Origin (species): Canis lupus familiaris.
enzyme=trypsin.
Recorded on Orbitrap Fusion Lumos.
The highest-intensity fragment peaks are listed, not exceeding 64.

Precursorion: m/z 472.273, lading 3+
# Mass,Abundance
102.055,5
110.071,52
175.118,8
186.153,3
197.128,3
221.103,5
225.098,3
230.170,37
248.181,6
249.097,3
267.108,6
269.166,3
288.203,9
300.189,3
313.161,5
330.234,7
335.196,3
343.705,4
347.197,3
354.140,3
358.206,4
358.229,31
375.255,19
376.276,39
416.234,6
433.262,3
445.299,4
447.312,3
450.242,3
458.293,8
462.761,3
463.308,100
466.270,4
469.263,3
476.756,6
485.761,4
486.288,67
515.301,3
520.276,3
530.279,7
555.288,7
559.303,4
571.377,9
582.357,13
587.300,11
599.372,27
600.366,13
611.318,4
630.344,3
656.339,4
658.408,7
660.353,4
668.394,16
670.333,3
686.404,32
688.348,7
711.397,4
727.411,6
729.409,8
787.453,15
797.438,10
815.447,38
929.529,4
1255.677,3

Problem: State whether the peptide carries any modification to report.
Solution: Yes. To report: a TMT 6/10/11-plex tag on the N-terminus and a TMT 6/10/11-plex tag on K8.

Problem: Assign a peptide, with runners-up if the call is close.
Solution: [+229.1629]-QQLSEHSK[+229.1629] [confident, 99%]

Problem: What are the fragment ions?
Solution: y2 = 463.308; b2 = 486.288; immonium H = 110.071; y1 = 376.276; b5 = 815.447; intact tag = 230.170; b4 = 686.404; b1 = 358.229; b3 = 599.372; b4-H2O = 668.394; a5 = 787.453; y3 = 600.366; y3-H2O = 582.357; b5-H2O = 797.438; a3 = 571.377; a2 = 458.293; y4 = 729.409; a1 = 330.234; a4 = 658.408; EH internal = 267.108; b6^2 = 476.756; immonium E = 102.055; y4-H2O = 711.397; y2-H2O = 445.299; y6 = 929.529; precursor-H2O^3 = 466.270; EH-H2O internal = 249.097; SEH internal = 354.140; HS internal = 225.098; b7^2 = 520.276; b2-NH3 = 469.263

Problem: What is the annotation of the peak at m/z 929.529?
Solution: The ion observed at m/z 929.529 is y6. It represents the last 6 residues (LSEHSK), charge 1+.

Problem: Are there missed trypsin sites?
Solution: No, none.